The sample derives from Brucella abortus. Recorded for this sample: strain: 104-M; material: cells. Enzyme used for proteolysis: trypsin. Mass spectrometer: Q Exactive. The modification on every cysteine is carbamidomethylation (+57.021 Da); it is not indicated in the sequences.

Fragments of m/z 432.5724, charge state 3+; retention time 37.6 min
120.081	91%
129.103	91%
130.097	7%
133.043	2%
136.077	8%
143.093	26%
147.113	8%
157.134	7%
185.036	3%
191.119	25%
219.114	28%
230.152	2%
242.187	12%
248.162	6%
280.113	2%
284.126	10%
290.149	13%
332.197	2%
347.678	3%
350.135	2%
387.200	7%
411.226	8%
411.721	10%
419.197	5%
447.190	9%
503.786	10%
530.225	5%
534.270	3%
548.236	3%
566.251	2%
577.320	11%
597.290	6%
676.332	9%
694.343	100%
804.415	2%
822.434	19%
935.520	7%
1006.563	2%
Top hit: AAFALKPGEYTK
Est. probability: 0.99
Molecular formula: C61H94N14O17
Precursor mass error: +2.5 ppm
Bond coverage: 9 of 11
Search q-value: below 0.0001
From protein: Parvulin-like PPIase (BruAb1_1919, Q57AV6)
Location: 232-243
Organism: Brucella abortus
Observed mass: 1294.695 Da
Fragment ions:
F immonium	120.08
y1-18	129.10
Y immonium	136.08
y1	147.11
int. AF-28	191.12
int. AF	219.11
y2-18	230.15
int. LK	242.19
y2	248.16
int. PGE	284.13
b3	290.15
int. FAL	332.20
y6^2	347.68
int. GEY	350.14
y3	411.23
y7^2	411.72
int. PGEY	447.19
y9^2	503.79
int. PGEYT	548.24
y10^2	577.32
y5	597.29
y6-18	676.33
y6	694.34
y7-18	804.42
y7	822.43
y8	935.52
y9	1006.56